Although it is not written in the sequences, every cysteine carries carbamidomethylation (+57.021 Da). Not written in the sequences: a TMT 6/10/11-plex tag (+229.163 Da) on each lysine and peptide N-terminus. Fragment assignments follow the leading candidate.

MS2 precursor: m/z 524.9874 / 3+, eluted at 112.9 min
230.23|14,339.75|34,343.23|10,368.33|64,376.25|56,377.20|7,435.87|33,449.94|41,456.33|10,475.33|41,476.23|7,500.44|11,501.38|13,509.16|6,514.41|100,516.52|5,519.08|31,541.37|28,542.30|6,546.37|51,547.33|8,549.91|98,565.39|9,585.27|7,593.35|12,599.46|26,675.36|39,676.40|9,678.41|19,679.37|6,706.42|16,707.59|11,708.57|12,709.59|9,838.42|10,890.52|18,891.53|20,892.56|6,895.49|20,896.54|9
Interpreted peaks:
| m/z | ion |
|---|---|
| 376.25 | y1 +K |
| 475.33 | y2 +V |
| 546.37 | y3 +A |
| 675.36 | y4 +E |
| 838.42 | y5 +Y |
| 895.49 | y6 +G |
| 541.37 | b3 +VVL |
| 678.41 | b4 +H |
| 339.75 | b4(2+) |
| 368.33 | b5(2+) +G |
| 449.94 | b6(2+) +Y |
| 514.41 | b7(2+) +E |
| 549.91 | b8(2+) +A |
| 599.46 | b9(2+) +V |
| 519.08 | prec-18(3+) |
| 377.20 | y1 13C |
| 476.23 | y2 13C |
| 542.30 | b3 13C |
| 547.33 | y3 13C |
| 676.40 | y4 13C |
| 679.37 | b4 13C |
| 896.54 | y6 13C |
Likeliest peptide: VVLHGYEAVK - 0.99
Modified residues: only the fixed ones
Precursor error: -2.4 ppm
Explained intensity: 76%
Bond coverage: 7 of 9
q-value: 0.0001
Peptide ends: one end was not made by the enzyme
Order not fixed by the main ion series: V1-L3

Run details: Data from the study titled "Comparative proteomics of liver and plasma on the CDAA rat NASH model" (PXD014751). Organism: Rattus norvegicus. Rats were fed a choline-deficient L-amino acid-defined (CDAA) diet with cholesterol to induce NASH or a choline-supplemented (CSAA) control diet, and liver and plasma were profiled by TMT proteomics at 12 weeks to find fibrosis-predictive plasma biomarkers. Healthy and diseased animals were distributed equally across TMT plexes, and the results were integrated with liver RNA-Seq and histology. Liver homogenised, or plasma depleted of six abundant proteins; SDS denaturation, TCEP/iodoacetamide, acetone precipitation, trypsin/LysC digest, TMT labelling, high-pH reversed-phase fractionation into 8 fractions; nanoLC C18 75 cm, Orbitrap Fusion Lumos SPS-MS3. Protein digestion was performed with trypsin. Acquisition details: instrument Orbitrap Fusion Lumos, fragmentation CID. Fragments were measured at unit resolution, so match them within 0.5 m/z.